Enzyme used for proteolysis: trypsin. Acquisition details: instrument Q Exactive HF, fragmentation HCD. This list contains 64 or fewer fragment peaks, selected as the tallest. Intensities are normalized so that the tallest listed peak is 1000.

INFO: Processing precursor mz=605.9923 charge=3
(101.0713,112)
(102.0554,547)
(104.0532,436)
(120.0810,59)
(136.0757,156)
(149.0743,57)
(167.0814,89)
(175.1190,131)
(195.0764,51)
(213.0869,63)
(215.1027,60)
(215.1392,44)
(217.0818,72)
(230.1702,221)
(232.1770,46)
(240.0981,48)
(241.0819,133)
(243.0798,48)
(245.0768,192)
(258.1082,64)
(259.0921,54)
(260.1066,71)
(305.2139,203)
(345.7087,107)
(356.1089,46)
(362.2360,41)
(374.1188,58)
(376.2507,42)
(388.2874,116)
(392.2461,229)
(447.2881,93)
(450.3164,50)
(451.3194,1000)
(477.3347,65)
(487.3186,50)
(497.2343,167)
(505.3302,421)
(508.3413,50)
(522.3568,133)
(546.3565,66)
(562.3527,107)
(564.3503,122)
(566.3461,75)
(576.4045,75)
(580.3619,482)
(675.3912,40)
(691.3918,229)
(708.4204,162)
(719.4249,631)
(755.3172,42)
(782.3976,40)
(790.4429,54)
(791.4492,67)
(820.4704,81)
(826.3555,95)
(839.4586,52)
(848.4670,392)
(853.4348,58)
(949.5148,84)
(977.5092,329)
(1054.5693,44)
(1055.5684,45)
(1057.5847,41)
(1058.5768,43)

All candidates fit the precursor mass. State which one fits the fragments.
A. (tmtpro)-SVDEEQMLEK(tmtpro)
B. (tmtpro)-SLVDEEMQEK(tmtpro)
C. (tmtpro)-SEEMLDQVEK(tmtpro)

Answer: B

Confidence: firm
Peak annotations: {"101.0713": "imm Q", "102.0554": "imm E", "104.0532": "imm M", "215.1027": "internal VD", "217.0818": "internal DE-CO", "240.0981": "internal QE-H2O", "241.0819": "internal EE-H2O", "245.0768": "internal DE", "258.1082": "internal QE", "259.0921": "internal EE", "260.1066": "internal MQ", "305.2139": "tag ion", "345.7087": "y3-H2O++", "356.1089": "internal DEE-H2O", "374.1188": "internal DEE", "392.2461": "b1+", "451.3194": "y1+", "477.3347": "a2+", "487.3186": "b2-H2O+", "505.3302": "b2+", "562.3527": "y2-H2O+", "576.4045": "a3+", "580.3619": "y2+", "691.3918": "y3-NH3+", "708.4204": "y3+", "719.4249": "b4+", "820.4704": "a5+", "839.4586": "y4+", "848.4670": "b5+", "949.5148": "a6+", "977.5092": "b6+"}